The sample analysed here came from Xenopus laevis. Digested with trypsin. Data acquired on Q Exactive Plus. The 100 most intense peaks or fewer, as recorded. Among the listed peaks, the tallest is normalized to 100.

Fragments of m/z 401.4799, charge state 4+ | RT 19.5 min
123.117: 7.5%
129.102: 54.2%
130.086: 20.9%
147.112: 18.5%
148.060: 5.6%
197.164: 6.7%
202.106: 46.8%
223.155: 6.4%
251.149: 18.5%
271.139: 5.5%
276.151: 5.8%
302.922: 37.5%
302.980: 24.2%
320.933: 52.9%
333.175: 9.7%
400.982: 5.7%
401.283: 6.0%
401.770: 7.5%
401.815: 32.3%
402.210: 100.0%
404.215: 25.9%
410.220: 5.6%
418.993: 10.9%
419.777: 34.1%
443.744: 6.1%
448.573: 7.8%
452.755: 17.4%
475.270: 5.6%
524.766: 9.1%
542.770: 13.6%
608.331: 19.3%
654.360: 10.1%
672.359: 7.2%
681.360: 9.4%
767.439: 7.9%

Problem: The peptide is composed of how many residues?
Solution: Residues: 14.

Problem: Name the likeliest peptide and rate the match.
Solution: KIEQSLHILHAGEK
Confidence: 99%

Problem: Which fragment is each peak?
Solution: 129.102 [y1-H2O] | 130.086 [y1-NH3] | 147.112 [y1] | 271.139 [y5²⁺] | 276.151 [y2] | 333.175 [y3] | 404.215 [y4] | 410.220 [b7-NH3²⁺] | 443.744 [y8-H2O²⁺] | 452.755 [y8²⁺] | 475.270 [b8²⁺] | 608.331 [y11-NH3²⁺] | 654.360 [y6] | 672.359 [y12-H2O²⁺] | 681.360 [y12²⁺] | 767.439 [y7]

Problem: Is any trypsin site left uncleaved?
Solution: Cleavage was missed after K1, for a total of 1.